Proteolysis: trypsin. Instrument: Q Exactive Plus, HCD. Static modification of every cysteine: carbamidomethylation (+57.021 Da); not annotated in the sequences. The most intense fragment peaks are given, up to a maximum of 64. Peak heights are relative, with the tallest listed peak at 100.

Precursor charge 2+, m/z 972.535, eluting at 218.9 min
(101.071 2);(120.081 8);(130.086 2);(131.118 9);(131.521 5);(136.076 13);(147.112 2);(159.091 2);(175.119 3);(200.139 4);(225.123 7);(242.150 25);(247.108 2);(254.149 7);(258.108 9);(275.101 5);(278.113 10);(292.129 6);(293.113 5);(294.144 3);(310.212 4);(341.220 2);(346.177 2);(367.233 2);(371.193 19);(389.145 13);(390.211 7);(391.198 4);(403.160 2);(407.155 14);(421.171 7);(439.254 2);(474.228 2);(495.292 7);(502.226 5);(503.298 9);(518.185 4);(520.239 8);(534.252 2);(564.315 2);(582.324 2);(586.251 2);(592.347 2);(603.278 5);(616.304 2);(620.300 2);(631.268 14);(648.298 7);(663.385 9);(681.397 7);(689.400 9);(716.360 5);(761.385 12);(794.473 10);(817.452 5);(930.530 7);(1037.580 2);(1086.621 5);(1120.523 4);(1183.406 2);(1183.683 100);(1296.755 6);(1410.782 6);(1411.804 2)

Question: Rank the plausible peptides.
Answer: LQEYNIPGVIQSVIGWK
How sure: 99%

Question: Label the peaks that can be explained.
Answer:
147.112 → y1+
390.211 → y3+
503.298 → y4+
689.400 → y6+
817.452 → y7+
930.530 → y8+
1086.621 → y10+
1183.683 → y11+
592.347 → y11++
1296.755 → y12+
242.150 → b2+
371.193 → b3+
534.252 → b4+
648.298 → b5+
761.385 → b6+
130.086 → y1-NH3+
225.123 → b2-NH3+
631.268 → b5-NH3+
620.300 → a5+
254.149 → int. PGV
258.108 → int. QE
275.101 → int. EY-H2O
278.113 → int. YN
293.113 → int. EY
341.220 → int. VIQ
367.233 → int. IPGV
389.145 → int. EYN-H2O
391.198 → int. YNI
403.160 → int. QEY-H2O
407.155 → int. EYN
421.171 → int. QEY
495.292 → int. PGVIQ
520.239 → int. EYNI
582.324 → int. PGVIQS
101.071 → immonium Q
136.076 → immonium Y
159.091 → immonium W

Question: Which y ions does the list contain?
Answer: y1, y3, y4, y6, y7, y8, y10, y11 and y12.

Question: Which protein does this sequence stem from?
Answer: Phosphatidate cytidylyltransferase 2 (CDS2, O95674), residues 312 to 328.

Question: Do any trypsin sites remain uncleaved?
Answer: There are none.

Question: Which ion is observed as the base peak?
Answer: Identity of m/z 1183.683: y11+ - the last 11 residues (PGVIQSVIGWK), charge 1+.